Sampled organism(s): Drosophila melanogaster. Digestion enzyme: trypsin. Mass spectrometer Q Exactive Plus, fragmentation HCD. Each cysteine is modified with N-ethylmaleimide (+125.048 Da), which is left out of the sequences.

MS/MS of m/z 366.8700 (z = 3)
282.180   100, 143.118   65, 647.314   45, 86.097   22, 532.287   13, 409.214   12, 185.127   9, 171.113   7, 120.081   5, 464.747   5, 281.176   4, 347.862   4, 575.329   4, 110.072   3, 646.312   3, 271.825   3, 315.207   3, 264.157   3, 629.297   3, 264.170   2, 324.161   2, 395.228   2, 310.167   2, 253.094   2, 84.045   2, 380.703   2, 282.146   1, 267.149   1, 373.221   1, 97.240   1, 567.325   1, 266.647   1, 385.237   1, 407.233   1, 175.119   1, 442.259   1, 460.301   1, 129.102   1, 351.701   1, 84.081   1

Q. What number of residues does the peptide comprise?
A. Length: 9 residues.

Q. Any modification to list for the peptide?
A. Yes, record a heavy SILAC label on R6 and a heavy SILAC label on R9.

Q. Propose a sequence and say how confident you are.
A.
1. GIDHIR[Label:13C(6)15N(4)]DPR[Label:13C(6)15N(4)]: near certain

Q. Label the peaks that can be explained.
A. 86.097 = imm(L/I), 110.072 = imm(H), 143.118 = a2, 171.113 = b2, 185.127 = y1, 253.094 = int(DH), 264.170 = y2-18, 271.825 = y6^3, 282.146 = int(R[Label:13C(6)15N(4)]D), 282.180 = y2, 310.167 = y7^3, 347.862 = y8^3, 351.701 = b6^2, 395.228 = int(IR[Label:13C(6)15N(4)]D), 407.233 = y6^2, 409.214 = b7^2, 464.747 = y7^2, 532.287 = int(DHIR[Label:13C(6)15N(4)])